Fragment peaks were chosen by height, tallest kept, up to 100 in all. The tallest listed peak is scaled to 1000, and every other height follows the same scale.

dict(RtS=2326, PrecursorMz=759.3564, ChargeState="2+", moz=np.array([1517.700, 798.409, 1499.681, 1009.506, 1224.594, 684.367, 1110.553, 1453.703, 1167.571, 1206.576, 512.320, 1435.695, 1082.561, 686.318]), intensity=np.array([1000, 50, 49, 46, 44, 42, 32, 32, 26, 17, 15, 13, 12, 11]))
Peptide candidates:
  RLLEGDGGPNTGGM(ox)GA 99%
Molecular formula: C60H100N20O24S
Calculated mass: 1516.6940 Da
Mass error: +2.8 ppm
Share of listed intensity explained: 93%
Backbone bonds with an ion: 8 of 15
Organism: Homo sapiens
Neutral mass: 1516.698 Da
Residues whose order the peaks leave open: R1-E4, G5-D6, P9-N10, G15-A16
Matched peaks:
b4: 512.320
b6: 684.367
b14(2+): 686.318
b8: 798.409
b10: 1009.506
a11: 1082.561
b11: 1110.553
b12: 1167.571
b13-H2O: 1206.576
b13: 1224.594
p: 1517.700

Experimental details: The sample originates from Homo sapiens. Sample details: run type: fraction series; strain: SK-N-MC expressing HLA-A*02:01; material: cells; health: Ewing sarcoma; treatment: untreated; extract: HLA class I peptides (bb7.2 immunoprecipitation); fraction: 5. Digestion protocol: none (no protease). What were the spectra measured on? Orbitrap Fusion.